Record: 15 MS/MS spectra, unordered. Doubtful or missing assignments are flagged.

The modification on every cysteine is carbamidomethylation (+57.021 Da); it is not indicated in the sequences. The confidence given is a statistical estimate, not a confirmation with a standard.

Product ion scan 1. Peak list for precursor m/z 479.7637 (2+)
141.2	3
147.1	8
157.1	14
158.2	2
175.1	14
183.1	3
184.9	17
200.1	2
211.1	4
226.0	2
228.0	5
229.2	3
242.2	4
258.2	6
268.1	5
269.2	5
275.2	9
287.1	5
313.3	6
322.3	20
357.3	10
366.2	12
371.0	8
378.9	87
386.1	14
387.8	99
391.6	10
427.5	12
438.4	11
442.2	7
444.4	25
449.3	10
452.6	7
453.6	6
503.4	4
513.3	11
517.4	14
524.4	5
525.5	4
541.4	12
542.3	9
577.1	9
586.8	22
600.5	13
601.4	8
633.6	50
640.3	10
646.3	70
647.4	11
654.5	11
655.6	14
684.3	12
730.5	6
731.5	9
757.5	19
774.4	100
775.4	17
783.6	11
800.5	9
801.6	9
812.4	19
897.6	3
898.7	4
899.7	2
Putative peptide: ALQEELQK (prob. 99%)
PTMs: none | Chemical formula: C41H71N11O15
Peak assignments: 147.1: y1+, 157.1: a2+, 184.9: b2+, 258.2: y2-NH3+, 275.2: y2+, 313.3: b3+, 378.9: y6-H2O++, 387.8: y6++, 442.2: b4+, 444.4: y7++, 517.4: y4+, 646.3: y5+, 647.4: y5+ iso1, 684.3: b6+, 774.4: y6+, 775.4: y6+ iso1, 812.4: b7+

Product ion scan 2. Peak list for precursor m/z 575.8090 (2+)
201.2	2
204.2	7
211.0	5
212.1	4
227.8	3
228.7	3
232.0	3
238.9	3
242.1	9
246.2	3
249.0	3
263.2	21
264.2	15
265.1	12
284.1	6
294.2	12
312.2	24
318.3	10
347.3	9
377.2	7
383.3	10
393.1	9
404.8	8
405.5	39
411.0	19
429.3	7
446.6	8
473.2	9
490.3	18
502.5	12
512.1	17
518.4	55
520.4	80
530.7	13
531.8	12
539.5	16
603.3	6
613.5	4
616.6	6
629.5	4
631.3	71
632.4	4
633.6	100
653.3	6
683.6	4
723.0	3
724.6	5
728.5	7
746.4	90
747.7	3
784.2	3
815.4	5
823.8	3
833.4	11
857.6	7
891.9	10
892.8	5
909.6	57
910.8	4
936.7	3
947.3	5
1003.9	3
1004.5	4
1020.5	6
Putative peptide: GAIYLLDSNGK (prob. 99%)
PTMs: none | Chemical formula: C51H83N13O17
Peak assignments: 204.2: y2+, 242.1: b3+, 318.3: y3+, 377.2: a4+, 405.5: y4+ or b4+, 446.6: y8-H2O++, 512.1: y9++, 518.4: b5+, 520.4: y5+, 613.5: b6-H2O+, 616.6: y6-NH3+, 631.3: b6+, 632.4: b6+ iso1, 633.6: y6+, 746.4: y7+, 833.4: b8+, 909.6: y8+

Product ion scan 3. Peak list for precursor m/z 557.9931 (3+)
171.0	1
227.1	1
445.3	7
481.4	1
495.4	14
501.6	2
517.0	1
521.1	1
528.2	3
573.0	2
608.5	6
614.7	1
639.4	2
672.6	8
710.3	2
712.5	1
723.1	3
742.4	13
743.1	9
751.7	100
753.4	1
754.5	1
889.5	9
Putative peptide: AVGTQASSEVIAAVLKK (prob. 90%)
PTMs: none | Chemical formula: C73H130N20O24
Peak assignments: 495.4: y15-H2O+++, 501.6: y15+++, 528.2: b6+, 608.5: y12++, 672.6: y13++, 723.1: y14++, 742.4: y7+, 751.7: y15++

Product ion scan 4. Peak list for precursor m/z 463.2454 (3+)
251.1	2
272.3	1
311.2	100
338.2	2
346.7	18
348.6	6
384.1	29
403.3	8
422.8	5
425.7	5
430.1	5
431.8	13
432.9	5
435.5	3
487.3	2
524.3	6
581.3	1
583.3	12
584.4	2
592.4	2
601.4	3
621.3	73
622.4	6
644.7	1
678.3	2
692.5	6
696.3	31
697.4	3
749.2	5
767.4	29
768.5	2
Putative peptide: VSLDPALAPGEYR (prob. 99%)
PTMs: none | Chemical formula: C62H98N16O20
Peak assignments: 311.2: y5++, 338.2: y2+, 346.7: y6++, 384.1: b8++, 403.3: y7++, 524.3: y4+, 583.3: b6+, 584.4: b6+ iso1, 601.4: y11++, 621.3: y5+, 622.4: y5+ iso1, 678.3: b7-H2O+, 692.5: y6+, 696.3: b7+, 697.4: b7+ iso1, 767.4: b8+, 768.5: b8+ iso1

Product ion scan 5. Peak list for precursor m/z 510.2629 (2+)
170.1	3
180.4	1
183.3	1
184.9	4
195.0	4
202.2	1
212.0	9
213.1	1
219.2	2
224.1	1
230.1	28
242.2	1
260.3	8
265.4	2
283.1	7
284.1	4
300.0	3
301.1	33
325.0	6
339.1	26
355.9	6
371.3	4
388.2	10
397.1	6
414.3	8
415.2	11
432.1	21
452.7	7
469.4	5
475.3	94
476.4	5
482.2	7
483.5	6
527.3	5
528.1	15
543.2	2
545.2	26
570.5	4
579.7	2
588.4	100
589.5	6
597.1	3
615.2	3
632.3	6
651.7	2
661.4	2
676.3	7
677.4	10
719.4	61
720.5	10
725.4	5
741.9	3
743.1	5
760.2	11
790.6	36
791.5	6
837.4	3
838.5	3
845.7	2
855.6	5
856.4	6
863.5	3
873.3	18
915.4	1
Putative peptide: DNAMLSQLK (prob. 99%)
PTMs: none | Chemical formula: C42H74N12O15S
Peak assignments: 212.0: b2-H2O+, 230.1: b2+, 260.3: y2+, 283.1: b3-H2O+, 301.1: b3+, 371.3: y3-NH3+, 388.2: y3+, 414.3: b4-H2O+, 415.2: b4-NH3+, 432.1: b4+, 452.7: y8++, 475.3: y4+, 476.4: y4+ iso1, 527.3: b5-H2O+, 528.1: b5-NH3+, 545.2: b5+, 588.4: y5+, 589.5: y5+ iso1, 615.2: b6-NH3+, 632.3: b6+, 719.4: y6+, 720.5: y6+ iso1, 760.2: b7+, 790.6: y7+, 791.5: y7+ iso1, 856.4: b8-NH3+, 873.3: b8+

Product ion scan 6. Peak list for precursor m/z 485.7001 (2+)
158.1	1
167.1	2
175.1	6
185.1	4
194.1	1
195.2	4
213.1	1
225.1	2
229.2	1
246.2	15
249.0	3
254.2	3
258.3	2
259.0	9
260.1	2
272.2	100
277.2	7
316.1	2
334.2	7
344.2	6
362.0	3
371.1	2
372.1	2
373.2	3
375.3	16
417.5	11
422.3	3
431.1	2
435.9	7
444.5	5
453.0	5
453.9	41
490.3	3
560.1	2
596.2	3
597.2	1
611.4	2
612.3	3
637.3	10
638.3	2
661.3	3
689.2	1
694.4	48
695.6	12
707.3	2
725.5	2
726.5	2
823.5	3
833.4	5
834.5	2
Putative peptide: M[Oxidation]EGFDEAR (prob. 99%)
PTMs: oxidation on M1 | Chemical formula: C39H59N11O16S
Peak assignments: 175.1: y1+, 246.2: y2+, 259.0: b2-H2O+, 277.2: b2+, 316.1: b3-H2O+, 334.2: b3+, 375.3: y3+, 490.3: y4+, 596.2: b5+, 597.2: b5+ iso1, 637.3: y5+, 638.3: y5+ iso1, 694.4: y6+, 695.6: y6+ iso1, 707.3: b6-H2O+, 823.5: y7+

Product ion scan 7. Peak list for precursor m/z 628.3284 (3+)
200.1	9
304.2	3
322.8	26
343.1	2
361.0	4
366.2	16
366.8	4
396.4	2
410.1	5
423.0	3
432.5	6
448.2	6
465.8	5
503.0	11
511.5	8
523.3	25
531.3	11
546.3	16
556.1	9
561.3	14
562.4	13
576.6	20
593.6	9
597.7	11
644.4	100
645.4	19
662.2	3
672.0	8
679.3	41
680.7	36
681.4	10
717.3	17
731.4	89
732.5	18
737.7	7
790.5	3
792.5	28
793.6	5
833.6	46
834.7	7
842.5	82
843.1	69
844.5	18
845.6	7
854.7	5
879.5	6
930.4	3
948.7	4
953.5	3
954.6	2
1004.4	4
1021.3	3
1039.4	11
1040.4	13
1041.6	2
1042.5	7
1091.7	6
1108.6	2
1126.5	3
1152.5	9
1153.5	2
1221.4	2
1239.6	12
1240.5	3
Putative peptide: AQPLIGVLSCLSPDQER (prob. 99%)
PTMs: only the fixed ones | Chemical formula: C80H135N23O27S
Peak assignments: 200.1: b2+, 304.2: y2+, 322.8: y5++, 366.2: y6++, 410.1: b4+, 503.0: y8++, 523.3: b5+, 546.3: y9++, 576.6: b11++, 644.4: y5+, 645.4: y5+ iso1, 679.3: b7+, 680.7: y12++, 731.4: y6+, 732.5: y6+ iso1, 737.7: y13++, 790.5: b15++, 792.5: b8+, 793.6: b8+ iso1, 833.6: y15-H2O++, 842.5: y15++, 844.5: y7+, 845.6: y7+ iso1, 879.5: b9+, 1004.4: y8+, 1039.4: b10+, 1091.7: y9+, 1152.5: b11+, 1153.5: b11+ iso1, 1239.6: b12+, 1240.5: b12+ iso1

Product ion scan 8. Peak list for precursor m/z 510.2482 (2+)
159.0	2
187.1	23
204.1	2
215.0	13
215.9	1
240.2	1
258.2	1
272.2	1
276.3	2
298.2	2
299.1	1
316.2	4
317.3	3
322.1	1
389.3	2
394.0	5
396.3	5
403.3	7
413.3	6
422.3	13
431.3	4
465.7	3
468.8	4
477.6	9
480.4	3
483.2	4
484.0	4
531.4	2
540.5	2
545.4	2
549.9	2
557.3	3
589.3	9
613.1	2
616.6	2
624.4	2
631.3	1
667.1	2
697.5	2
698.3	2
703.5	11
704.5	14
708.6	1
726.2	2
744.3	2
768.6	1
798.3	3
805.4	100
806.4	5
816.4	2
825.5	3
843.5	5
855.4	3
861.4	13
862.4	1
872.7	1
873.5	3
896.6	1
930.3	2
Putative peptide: DVTDAEIEK (prob. 99%)
PTMs: none | Chemical formula: C42H70N10O19
Peak assignments: 187.1: a2+, 215.0: b2+, 276.3: y2+, 316.2: b3+, 389.3: y3+, 413.3: b4-H2O+, 431.3: b4+, 589.3: y5+, 613.1: b6-H2O+, 704.5: y6+, 805.4: y7+, 806.4: y7+ iso1, 855.4: b8-H2O+, 873.5: b8+

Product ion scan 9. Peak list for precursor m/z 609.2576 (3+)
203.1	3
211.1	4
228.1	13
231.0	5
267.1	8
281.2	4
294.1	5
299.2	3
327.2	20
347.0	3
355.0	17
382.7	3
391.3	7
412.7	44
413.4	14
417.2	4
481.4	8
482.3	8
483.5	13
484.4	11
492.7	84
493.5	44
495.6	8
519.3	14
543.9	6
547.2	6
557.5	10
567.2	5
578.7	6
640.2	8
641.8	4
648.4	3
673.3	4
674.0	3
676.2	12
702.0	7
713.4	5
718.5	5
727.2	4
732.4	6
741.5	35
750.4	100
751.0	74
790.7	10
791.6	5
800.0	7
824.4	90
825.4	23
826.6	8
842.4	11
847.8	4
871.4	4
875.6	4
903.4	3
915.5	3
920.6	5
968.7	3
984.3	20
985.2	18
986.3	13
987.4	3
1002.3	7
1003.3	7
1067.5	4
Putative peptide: LNVPGMTECPSCGEM[Oxidation]K (prob. 99%)
PTMs: oxidation on M15 | Chemical formula: C72H120N20O27S4
Peak assignments: 211.1: b2-NH3+, 228.1: b2+, 294.1: y2+, 299.2: a3+, 327.2: b3+, 412.7: b8-H2O++ or y7++, 492.7: y8++, 557.5: y9++, 640.2: y5+, 673.3: y11++, 702.0: y12++, 713.4: b7+, 727.2: y6+, 741.5: y13-H2O++, 750.4: y13++, 800.0: y14++, 824.4: y7+, 825.4: y7+ iso1, 842.4: b8+, 984.3: y8+

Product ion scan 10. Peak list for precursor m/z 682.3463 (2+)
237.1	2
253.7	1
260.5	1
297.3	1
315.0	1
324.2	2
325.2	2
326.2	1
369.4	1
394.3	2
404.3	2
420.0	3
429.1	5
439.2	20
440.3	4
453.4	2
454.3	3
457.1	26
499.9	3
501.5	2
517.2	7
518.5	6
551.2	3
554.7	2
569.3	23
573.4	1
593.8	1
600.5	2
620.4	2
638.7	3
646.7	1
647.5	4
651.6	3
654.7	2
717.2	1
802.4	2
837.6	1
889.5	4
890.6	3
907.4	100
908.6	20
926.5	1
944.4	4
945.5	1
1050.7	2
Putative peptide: EDVLQIGYGDVR (prob. 60%); anything else (prob. 40%)
Peak assignments: 439.2: b4-H2O+, 440.3: b4-H2O+ iso1, 454.3: y8++, 457.1: b4+, 889.5: y8-H2O+, 890.6: y8-H2O+ iso1, 907.4: y8+, 908.6: y8+ iso1

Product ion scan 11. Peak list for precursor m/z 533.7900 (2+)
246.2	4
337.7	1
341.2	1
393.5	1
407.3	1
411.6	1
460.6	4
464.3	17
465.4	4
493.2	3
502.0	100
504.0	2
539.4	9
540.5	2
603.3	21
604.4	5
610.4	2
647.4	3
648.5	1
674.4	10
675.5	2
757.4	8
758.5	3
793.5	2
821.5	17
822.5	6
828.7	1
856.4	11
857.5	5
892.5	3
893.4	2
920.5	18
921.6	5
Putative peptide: RALM[Oxidation]DAFVK (prob. 99%)
PTMs: oxidation on M4 | Chemical formula: C47H79N13O13S
Peak assignments: 246.2: y2+, 464.3: y4+, 465.4: y4+ iso1, 603.3: b5+, 604.4: b5+ iso1, 674.4: b6+, 675.5: b6+ iso1, 821.5: b7+, 920.5: b8+, 921.6: b8+ iso1

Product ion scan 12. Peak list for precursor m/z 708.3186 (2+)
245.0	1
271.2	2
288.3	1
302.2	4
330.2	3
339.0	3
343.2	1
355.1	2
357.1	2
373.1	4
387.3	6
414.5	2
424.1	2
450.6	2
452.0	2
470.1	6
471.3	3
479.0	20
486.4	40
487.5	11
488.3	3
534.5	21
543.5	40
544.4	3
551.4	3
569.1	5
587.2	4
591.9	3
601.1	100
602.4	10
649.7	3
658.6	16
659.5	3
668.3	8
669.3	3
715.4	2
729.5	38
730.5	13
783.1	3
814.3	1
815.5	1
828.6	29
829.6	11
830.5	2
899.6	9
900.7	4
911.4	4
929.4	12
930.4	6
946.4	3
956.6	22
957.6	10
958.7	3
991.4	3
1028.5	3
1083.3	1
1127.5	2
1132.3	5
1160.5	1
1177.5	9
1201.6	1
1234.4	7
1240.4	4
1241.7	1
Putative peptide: QTEQNM[Oxidation]NEHLR (prob. 99%)
PTMs: oxidation on M6 | Chemical formula: C55H90N20O22S
Peak assignments: 470.1: b4-NH3+, 601.1: b5+, 668.3: y5+, 669.3: y5+ iso1, 911.4: y7-H2O+, 929.4: y7+, 930.4: y7+ iso1, 991.4: b8+

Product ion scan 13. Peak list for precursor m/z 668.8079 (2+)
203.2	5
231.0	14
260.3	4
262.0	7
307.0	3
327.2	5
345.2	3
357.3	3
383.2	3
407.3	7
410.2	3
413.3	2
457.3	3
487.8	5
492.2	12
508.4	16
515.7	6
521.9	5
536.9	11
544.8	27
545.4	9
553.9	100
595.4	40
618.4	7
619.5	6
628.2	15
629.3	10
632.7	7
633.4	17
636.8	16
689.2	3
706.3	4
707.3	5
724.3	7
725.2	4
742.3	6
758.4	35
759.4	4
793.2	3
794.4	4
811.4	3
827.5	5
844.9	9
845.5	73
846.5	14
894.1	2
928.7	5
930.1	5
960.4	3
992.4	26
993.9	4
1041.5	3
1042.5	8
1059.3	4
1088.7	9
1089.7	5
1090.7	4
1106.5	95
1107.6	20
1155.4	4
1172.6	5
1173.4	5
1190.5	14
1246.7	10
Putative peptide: TENM[Oxidation]SYSTFIK (prob. 99%)
PTMs: oxidation on M4 | Chemical formula: C58H89N13O21S
Peak assignments: 203.2: a2+, 231.0: b2+, 260.3: y2+, 327.2: b3-H2O+, 345.2: b3+, 407.3: y3+, 492.2: b4+, 508.4: y4+, 544.8: y9-H2O++, 553.9: y9++, 595.4: y5+, 618.4: y10++, 724.3: b6-H2O+, 742.3: b6+, 758.4: y6+, 759.4: y6+ iso1, 811.4: b7-H2O+, 827.5: y7-H2O+, 845.5: y7+, 846.5: y7+ iso1, 992.4: y8+, 1106.5: y9+, 1107.6: y9+ iso1, 1172.6: b10-H2O+, 1190.5: b10+

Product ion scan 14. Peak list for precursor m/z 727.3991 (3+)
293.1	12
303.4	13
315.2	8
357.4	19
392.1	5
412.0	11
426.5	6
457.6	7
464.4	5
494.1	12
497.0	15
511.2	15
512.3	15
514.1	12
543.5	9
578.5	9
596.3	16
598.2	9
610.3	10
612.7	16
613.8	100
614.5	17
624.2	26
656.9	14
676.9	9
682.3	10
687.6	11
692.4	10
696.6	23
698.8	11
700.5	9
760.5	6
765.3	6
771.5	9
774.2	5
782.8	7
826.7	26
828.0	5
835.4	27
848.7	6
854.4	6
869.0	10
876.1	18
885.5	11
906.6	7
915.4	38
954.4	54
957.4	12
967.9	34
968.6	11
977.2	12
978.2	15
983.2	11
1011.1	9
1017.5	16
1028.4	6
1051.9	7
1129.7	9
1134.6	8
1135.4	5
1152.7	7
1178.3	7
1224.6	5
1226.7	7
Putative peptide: NIALVSDAGLPTISDPGAEIVK (prob. 99%)
PTMs: none | Chemical formula: C96H162N24O33
Peak assignments: 357.4: y7++ or b7++, 412.0: b4+, 511.2: b5+, 598.2: b6+, 613.8: y12++, 676.9: b14++, 698.8: y14++, 835.4: y17++, 915.4: y9+, 954.4: b10+, 967.9: b20++, 977.2: y20++, 1017.5: b21++, 1028.4: y10+, 1129.7: y11+, 1134.6: b12-H2O+, 1135.4: b12-H2O+ iso1, 1152.7: b12+, 1226.7: y12+

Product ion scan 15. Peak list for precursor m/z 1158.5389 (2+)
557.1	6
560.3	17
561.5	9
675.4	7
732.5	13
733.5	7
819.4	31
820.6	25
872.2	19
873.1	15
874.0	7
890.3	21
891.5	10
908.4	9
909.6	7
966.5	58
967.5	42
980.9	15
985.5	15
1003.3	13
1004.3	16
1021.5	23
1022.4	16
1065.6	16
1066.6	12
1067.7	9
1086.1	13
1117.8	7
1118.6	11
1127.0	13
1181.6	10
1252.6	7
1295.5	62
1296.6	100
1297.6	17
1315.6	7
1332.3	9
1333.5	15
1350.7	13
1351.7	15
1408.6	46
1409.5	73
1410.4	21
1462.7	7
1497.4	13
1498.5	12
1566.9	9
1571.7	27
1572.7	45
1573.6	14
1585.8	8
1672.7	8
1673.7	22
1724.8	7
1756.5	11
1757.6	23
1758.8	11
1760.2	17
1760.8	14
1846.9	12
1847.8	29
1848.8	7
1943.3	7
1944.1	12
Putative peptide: GDLALSSTYIDDVM[Oxidation]SGDWQVK (prob. 99%)
PTMs: oxidation on M14 | Chemical formula: C100H154N24O37S
Peak assignments: 557.1: b6+, 560.3: y4+, 561.5: y4+ iso1, 675.4: y5+, 732.5: y6+, 733.5: y6+ iso1, 819.4: y7+, 890.3: b9-H2O+, 891.5: b9-H2O+ iso1, 908.4: b9+, 966.5: y8+, 967.5: y8+ iso1, 1021.5: b10+, 1022.4: b10+ iso1, 1065.6: y9+, 1066.6: y9+ iso1, 1118.6: b11-H2O+, 1295.5: y11+, 1350.7: b13+, 1408.6: y12+, 1571.7: y13+, 1672.7: y14+, 1846.9: y16+

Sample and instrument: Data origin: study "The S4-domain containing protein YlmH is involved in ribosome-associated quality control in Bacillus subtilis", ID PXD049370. The sample material stems from Bacillus subtilis subsp. subtilis str. 168. Proteolytic enzyme: trypsin. Instrument: Q Exactive Plus. Fragments were measured at unit resolution, so match them within 0.5 m/z.